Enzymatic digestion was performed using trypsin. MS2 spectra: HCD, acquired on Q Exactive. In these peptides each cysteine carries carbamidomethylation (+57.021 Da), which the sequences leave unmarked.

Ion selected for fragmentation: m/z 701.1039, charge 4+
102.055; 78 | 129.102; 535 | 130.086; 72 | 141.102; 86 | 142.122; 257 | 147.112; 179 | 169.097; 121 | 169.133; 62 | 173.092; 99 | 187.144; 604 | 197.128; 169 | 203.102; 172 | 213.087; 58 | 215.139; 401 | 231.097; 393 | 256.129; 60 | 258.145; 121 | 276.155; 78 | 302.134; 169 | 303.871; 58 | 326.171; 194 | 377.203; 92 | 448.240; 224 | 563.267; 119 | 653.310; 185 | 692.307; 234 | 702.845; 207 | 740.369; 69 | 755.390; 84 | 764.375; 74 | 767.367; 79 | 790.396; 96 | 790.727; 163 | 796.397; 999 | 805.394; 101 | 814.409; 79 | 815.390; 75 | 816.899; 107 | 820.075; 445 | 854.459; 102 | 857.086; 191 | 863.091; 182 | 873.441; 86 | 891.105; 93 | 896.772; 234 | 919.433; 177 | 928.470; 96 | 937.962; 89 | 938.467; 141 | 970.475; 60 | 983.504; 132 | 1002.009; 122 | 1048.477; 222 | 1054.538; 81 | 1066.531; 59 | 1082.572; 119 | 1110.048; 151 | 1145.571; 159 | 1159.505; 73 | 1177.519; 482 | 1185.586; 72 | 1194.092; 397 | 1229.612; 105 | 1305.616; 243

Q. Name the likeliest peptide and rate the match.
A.
- ITEAPASEKEIVEVKEENIEDATEK [firm, 99%]

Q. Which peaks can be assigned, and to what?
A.
ion	m/z
imm. E	102.055
y1-H2O	129.102
y1-NH3	130.086
internal AP-CO	141.102
y1	147.112
internal AP	169.097
internal AT	173.092
a2	187.144
b2-H2O	197.128
internal TE-CO	203.102
internal TE-H2O	213.087
b2	215.139
internal TE	231.097
internal PAS	256.129
y2-H2O	258.145
y2	276.155
internal TEA	302.134
b3-H2O	326.171
y3	377.203
y4	448.240
y5	563.267
y11++	653.310
y6	692.307
y12++	702.845
y19+++	740.369
y13++	767.367
y21+++	796.397
y7	805.394
y14++	816.899
y22+++	820.075
y23+++	863.091
y15++	873.441
y24+++	896.772
y8	919.433
y16++	937.962
y16++ 13C	938.467
y17++	1002.009
y9	1048.477
y18++	1066.531
y19++	1110.048
y20++	1145.571
y10-H2O	1159.505
y10	1177.519
y21-NH3++	1185.586
y21++	1194.092
y22++	1229.612
y11	1305.616

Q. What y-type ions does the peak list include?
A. y1, y2, y3, y4, y5, y6, y7, y8, y9, y10, y11, y12, y13, y14, y15, y16, y17, y18, y19, y20, y21, y22, y23 and y24.

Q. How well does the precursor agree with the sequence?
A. The calculated m/z comes out at 701.1039, for an error of 0.0 ppm.

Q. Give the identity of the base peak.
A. What appears at m/z 796.397 is y21+++, namely the last 21 residues (PASEKEIVEVKEENIEDATEK), charge 3+.

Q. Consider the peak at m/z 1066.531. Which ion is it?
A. m/z: 1066.531 | Ion: y18++ | Description: the last 18 residues (EKEIVEVKEENIEDATEK), charge 2+